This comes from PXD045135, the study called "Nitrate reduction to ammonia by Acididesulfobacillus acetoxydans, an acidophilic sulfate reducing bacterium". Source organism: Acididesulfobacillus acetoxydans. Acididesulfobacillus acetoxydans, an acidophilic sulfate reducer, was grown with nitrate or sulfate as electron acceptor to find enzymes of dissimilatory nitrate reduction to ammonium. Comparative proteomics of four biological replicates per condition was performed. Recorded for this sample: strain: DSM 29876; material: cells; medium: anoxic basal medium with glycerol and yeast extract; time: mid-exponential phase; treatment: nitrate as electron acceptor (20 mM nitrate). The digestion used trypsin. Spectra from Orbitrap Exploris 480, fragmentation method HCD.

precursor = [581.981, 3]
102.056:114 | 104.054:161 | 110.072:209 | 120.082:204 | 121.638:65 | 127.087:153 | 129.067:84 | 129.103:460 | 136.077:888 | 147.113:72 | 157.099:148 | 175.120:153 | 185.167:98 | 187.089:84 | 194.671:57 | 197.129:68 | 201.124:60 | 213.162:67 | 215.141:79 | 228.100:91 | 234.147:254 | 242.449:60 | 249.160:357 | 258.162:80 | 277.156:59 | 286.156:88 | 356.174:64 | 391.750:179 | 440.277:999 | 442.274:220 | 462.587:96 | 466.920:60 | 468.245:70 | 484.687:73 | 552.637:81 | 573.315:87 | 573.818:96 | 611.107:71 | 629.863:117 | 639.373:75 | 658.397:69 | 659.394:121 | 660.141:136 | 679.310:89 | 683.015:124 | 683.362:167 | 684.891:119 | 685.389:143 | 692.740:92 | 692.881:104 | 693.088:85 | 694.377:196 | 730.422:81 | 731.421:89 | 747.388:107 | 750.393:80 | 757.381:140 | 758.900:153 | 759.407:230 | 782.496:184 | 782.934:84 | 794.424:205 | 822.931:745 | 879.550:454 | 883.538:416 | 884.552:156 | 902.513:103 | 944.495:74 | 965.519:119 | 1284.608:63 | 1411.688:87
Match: VGAEELEEVRGLLDSK, near certain
Modifications: none; Calculated mass: 1742.9050 Da; Share of listed intensity explained: 27%; Protein's organism: Acididesulfobacillus acetoxydans; Residues the ladder does not order: E7-D14
Peak identities: 147.113 is y1+, 234.147 is y2+, 573.315 is y10++, 629.863 is y11++, 694.377 is y12++, 758.900 is y13++, 794.424 is y14++, 822.931 is y15++, 157.099 is b2+, 750.393 is y13-NH3++, 747.388 is b14-NH3++, 129.103 is a2+, 102.056 is E immonium, 573.818 is y10++ isotope, 759.407 is y13++ isotope